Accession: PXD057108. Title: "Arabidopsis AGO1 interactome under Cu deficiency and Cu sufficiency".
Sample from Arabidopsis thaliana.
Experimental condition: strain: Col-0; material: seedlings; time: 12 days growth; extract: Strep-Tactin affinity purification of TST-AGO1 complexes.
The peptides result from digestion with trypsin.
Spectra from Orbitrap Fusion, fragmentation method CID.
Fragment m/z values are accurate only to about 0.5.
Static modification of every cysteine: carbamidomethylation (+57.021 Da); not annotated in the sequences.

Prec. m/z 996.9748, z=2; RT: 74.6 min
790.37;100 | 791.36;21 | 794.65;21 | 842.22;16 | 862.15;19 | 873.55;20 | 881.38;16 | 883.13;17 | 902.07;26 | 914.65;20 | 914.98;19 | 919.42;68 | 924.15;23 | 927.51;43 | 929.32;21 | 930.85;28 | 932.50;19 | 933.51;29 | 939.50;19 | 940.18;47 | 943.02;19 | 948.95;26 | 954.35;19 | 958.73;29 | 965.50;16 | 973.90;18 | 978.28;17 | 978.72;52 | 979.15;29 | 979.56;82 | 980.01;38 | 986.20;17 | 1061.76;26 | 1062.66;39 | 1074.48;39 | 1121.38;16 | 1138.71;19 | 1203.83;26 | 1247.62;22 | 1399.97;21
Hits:
* DIVSFLAWAAEPEMEER (0.90)
Elemental formula: C89H133N21O29S | Theoretical neutral mass: 1991.9299 Da | Precursor error: +2.6 ppm | Cleavages seen: 6 of 16 | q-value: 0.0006 | Observed mass: 1991.935 Da | Order not fixed by the main ion series: V3-A7, P12-R17
Ions assigned: 790.37: y6 | 791.36: y6 isotope | 883.13: y15++ | 914.65: b8-H2O | 919.42: y7 | 932.50: b8 | 939.50: y16++ | 1061.76: y9 | 1074.48: b10 | 1203.83: b11 | 1247.62: y10